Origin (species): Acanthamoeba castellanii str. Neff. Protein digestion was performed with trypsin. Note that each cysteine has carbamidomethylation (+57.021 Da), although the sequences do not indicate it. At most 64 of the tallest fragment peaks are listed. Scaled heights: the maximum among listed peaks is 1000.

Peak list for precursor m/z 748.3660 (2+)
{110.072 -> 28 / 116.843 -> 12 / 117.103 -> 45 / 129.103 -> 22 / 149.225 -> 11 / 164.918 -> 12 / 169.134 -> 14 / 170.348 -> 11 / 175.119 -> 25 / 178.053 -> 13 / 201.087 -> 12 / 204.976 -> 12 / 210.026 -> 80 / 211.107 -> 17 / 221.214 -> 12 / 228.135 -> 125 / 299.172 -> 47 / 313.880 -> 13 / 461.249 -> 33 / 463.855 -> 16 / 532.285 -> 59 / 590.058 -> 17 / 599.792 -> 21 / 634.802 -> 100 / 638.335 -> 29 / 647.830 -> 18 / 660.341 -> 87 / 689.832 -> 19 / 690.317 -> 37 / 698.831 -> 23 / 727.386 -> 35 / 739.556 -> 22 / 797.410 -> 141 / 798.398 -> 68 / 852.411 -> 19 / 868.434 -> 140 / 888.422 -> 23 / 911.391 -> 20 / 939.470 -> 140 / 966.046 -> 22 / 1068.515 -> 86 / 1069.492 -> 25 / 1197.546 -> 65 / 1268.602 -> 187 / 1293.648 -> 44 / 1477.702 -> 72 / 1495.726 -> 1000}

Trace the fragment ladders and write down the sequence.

The precursor at m/z 748.3660 with charge 2+ has a neutral mass of 1494.717 Da.

From the C-terminus, the y series, with water plus one proton (19.018) as its origin:
y1 175.119: +156.101 = R
y? 461.249: +286.130 = residues not identified by this step
y? 532.285: +71.036 = A
y? 660.341: +128.056 = Q
y? 797.410: +137.069 = H
y? 868.434: +71.024 = A
y? 939.470: +71.036 = A
y? 1068.515: +129.045 = E
y? 1197.546: +129.031 = E
y? 1268.602: +71.056 = A
Delta (MH+ - last y): 227.12 = possibly A + R, or L/I + N, or Q + V (order not shown)

Take a proton (1.007) as the start and read the b series from the N-terminus:
b2 228.135: +227.128 = possibly A + R, or L/I + N, or Q + V (order not shown)
b3 299.172: +71.037 = A

So far the sequence reads <227.128>AEEAAHQA<286.130>R, with masses in place of the unread parts.

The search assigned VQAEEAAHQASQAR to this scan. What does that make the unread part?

Gap 227.128 -> VQ (227.127)
Gap 286.130 -> SQA (286.128)
Its calculated mass is 1494.718 Da, and the precursor gives 1494.717.

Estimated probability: 0.99
Peak identities:
110.072	immonium H
175.119	y1
201.087	int AE
211.107	b2-NH3
228.135	b2
299.172	b3
461.249	y4
532.285	y5
634.802	y12 2+
660.341	y6
689.832	y13-H2O 2+
690.317	y13-NH3 2+
698.831	y13 2+
797.410	y7
868.434	y8
939.470	y9
1068.515	y10
1197.546	y11
1268.602	y12
1495.726	p